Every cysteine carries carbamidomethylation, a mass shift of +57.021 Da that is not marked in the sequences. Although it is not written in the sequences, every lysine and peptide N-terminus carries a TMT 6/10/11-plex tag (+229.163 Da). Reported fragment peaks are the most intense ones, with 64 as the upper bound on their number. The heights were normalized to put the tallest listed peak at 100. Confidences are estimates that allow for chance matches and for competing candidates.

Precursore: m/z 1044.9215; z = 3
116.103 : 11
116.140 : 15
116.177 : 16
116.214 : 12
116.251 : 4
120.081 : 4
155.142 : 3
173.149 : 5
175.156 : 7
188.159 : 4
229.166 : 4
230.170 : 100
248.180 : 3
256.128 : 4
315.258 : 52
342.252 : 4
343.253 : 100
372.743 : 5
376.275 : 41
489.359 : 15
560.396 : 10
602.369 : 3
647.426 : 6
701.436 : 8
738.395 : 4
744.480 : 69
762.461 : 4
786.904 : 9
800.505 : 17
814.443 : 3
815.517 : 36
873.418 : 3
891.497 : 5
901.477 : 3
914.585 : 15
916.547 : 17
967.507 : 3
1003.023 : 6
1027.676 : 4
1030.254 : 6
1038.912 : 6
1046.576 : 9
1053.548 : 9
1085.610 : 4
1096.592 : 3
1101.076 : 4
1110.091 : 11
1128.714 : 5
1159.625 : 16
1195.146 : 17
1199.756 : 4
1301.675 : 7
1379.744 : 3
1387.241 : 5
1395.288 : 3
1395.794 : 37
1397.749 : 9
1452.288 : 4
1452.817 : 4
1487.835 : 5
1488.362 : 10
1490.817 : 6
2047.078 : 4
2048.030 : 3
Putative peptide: LPTGSESAITDRDFTIATLVAPSALK (99%)
Modified residues: only the fixed ones | Theoretical neutral mass: 3131.7484 Da | Error: -1.8 ppm | Share of listed intensity explained: 71% | Bond coverage: 16 of 25 | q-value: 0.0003 | Taxon: Qipengyuania flava | Measured neutral mass: 3131.743 Da | Order not fixed by the main ion series: P2-E6, A8-I9, T10-D11, R12-D13, F14-I16
Ions assigned:
imm F: 120.08
intact tag: 230.17
internal PTG: 256.13
a1: 315.26
b1: 343.25
y5²⁺: 372.74
y1: 376.28
y2: 489.36
y3: 560.40
y4: 647.43
y5: 744.48
b13²⁺: 786.90
b6: 814.44
y6: 815.52
b7: 901.48
y7: 914.59
y15²⁺: 916.55
b16²⁺: 967.51
b17²⁺: 1003.02
y8: 1027.68
parent-H2O³⁺: 1038.91
b18²⁺: 1053.55
b9: 1085.61
b19-H2O²⁺: 1101.08
b19²⁺: 1110.09
y9: 1128.71
b20²⁺: 1159.63
b21²⁺: 1195.15
y10: 1199.76
b11: 1301.68
y25-NH3²⁺: 1387.24

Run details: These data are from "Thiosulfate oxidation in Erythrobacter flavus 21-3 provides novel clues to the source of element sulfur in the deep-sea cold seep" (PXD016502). Organism: Qipengyuania flava. Digestion was done with trypsin. MS instrument: Q Exactive Plus | fragmentation: HCD.